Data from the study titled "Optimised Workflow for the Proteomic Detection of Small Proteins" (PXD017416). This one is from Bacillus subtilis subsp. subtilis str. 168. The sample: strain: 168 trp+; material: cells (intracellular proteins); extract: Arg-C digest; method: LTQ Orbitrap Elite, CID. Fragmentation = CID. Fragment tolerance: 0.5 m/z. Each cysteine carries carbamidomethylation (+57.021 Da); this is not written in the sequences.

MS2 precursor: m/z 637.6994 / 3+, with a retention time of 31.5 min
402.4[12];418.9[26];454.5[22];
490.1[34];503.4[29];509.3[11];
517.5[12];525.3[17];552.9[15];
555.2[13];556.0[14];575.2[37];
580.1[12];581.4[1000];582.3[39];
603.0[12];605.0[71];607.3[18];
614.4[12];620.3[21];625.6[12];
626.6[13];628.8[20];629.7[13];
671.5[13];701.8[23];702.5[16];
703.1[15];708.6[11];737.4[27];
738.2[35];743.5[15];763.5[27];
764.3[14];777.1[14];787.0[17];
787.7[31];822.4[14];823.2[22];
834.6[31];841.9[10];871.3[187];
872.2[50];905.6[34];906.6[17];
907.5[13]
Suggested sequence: VAPAVAKAVAKAAMETGVAR [0.99]
Chemical formula: C83H147N25O24S
Theoretical neutral mass: 1910.0772 Da
Error: -0.4 ppm
Share of listed intensity explained: 64%
Backbone bonds with an ion: 6 of 19
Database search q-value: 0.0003
From protein: Bifunctional malic/malolactic enzyme (ytsJ, O34962)
Species: Bacillus subtilis
Residues the ladder does not order: V1-A2, P3-V5, A6-K11, M14-E15, T16-R20
Labelled peaks: 503.4 -> y5, 581.4 -> y18+++, 737.4 -> y15++, 763.5 -> y7, 834.6 -> y8, 871.3 -> y18++, 905.6 -> y9, 906.6 -> y9 iso1